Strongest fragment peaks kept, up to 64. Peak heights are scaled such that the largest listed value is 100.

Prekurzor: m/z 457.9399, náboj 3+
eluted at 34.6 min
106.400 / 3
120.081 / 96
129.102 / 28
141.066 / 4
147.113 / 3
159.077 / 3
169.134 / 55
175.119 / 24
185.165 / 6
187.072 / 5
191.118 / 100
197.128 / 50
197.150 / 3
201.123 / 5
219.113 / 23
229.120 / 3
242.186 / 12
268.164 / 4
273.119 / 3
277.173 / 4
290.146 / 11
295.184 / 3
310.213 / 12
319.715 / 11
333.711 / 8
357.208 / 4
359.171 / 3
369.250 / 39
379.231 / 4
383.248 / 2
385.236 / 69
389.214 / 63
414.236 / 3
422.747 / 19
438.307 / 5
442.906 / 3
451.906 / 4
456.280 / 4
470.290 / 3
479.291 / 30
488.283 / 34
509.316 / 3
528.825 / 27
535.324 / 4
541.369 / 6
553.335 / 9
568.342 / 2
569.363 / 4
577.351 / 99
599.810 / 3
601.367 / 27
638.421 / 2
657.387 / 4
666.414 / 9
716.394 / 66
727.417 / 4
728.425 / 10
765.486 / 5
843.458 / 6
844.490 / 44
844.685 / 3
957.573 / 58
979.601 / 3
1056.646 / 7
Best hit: AFPVLKDLVVDR 99%
Mods: none; Chemical formula: C64H106N16O17; Error: +4.1 ppm; Cleavages seen: 10 of 11; Species: Cellulophaga lytica; Observed mass: 1370.798 Da; Order not fixed by the main ion series: A1-F2
Explained peaks: y1 at 175.119; y2 at 290.146; y3 at 389.214; y4 at 488.283; y5 at 601.367; y6 at 716.394; y7 at 844.490; y7 2+ at 422.747; y8 at 957.573; y8 2+ at 479.291; y9 at 1056.646; y9 2+ at 528.825; y10 2+ at 577.351; y10 3+ at 385.236; b2 at 219.113; y2-NH3 at 273.119; y7-NH3 2+ at 414.236; y8-H2O 2+ at 470.290; y10-H2O 2+ at 568.342; a2 at 191.118; internal-PV-CO at 169.134; internal-PV at 197.128; internal-DL-CO at 201.123; internal-DL at 229.120; internal-LK at 242.186; internal-PVL at 310.213; internal-PVLK at 438.307; internal-VLKD at 456.280; internal-PVLKD at 553.335; immonium F at 120.081

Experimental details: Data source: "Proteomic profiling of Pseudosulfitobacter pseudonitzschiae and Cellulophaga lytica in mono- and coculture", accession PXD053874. Species listed for the study: Cellulophaga lytica and Pseudosulfitobacter pseudonitzschiae. Experimental condition: material: cells from agar colonies; medium: RMAR agar (1.2% agar). Protease used: trypsin. Measured on Orbitrap Exploris 480 (HCD).